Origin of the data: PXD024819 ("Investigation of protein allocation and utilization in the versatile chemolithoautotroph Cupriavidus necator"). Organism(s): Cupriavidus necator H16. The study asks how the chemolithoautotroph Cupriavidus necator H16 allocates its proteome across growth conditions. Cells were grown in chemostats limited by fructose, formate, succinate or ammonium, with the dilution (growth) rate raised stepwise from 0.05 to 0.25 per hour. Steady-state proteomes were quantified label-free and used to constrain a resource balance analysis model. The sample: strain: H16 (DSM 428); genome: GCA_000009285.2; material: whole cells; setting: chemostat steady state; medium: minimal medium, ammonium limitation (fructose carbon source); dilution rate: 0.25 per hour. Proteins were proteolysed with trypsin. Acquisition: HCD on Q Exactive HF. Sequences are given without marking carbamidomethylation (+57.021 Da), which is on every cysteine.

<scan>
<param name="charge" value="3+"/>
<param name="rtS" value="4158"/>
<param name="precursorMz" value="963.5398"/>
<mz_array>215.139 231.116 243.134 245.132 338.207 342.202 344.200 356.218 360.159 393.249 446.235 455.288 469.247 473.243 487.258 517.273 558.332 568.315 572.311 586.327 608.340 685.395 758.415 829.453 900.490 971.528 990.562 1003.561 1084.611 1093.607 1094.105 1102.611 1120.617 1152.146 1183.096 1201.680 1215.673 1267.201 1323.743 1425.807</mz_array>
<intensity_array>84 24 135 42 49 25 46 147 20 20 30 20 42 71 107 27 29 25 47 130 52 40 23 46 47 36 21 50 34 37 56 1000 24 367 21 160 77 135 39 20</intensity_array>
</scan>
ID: EIIMVVPTPGGVRNELVLAAAQIAGVDR (prob. 0.99)
Mods: none
Molecular formula: C127H218N36O38S
Share of listed intensity explained: 90%
Cleavages seen: 14 of 27
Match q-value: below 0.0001
Protein: Histidinol dehydrogenase (hisD, Q0K687)
Protein positions: 170-197
Taxon: Cupriavidus necator
Order not shown by the fragments: E1-I2, P7-T8, P9-N14, E15-V17, Q22-I23, G25-R28
Assignments:
a2+ 215.14
int MV 231.12
b2+ 243.13
int IM 245.13
b3-H2O+ 338.21
int ELV 342.20
int IMV 344.20
b3+ 356.22
y4+ 446.24
int ELVL 455.29
b4-H2O+ 469.25
b4+ 487.26
y5+ 517.27
a5+ 558.33
b5-H2O+ 568.32
b5+ 586.33
b6+ 685.40
y7+ 758.42
y8+ 829.45
y9+ 900.49
y10+ 971.53
y20++ 1003.56
y11+ 1084.61
y22-H2O++ 1093.61
y22-NH3++ 1094.11
y22++ 1102.61
y23++ 1152.15
y24++ 1201.68
y25++ 1267.20
y26++ 1323.74
y14+ 1425.81